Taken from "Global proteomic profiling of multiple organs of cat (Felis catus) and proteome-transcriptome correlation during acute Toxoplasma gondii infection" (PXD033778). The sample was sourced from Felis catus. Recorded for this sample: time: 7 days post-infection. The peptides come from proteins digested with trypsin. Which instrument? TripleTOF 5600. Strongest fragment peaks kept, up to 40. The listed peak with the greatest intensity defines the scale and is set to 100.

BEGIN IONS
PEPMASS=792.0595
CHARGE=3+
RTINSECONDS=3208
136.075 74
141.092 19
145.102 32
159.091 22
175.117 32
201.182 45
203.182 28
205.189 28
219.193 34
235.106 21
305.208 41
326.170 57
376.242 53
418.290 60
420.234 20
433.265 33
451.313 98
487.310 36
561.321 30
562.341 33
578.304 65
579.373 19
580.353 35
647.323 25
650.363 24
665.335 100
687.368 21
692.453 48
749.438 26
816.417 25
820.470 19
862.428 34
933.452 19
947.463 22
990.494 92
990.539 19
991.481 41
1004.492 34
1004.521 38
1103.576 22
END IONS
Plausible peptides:
* [iTRAQ8plex]-QQWDAAIYFMEEALQAR | near certain
PTMs: an iTRAQ 8-plex tag on the N-terminus
Intensity explained: 26%
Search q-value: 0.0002
Precursor neutral mass: 2373.157 Da
Peaks accounted for:
175.117	y1
687.368	y6
816.417	y7
947.463	y8
433.265	b1
561.321	b2
862.428	b4
933.452	b5
1004.521	b6
136.075	immonium Y
159.091	immonium W
305.208	cleaved tag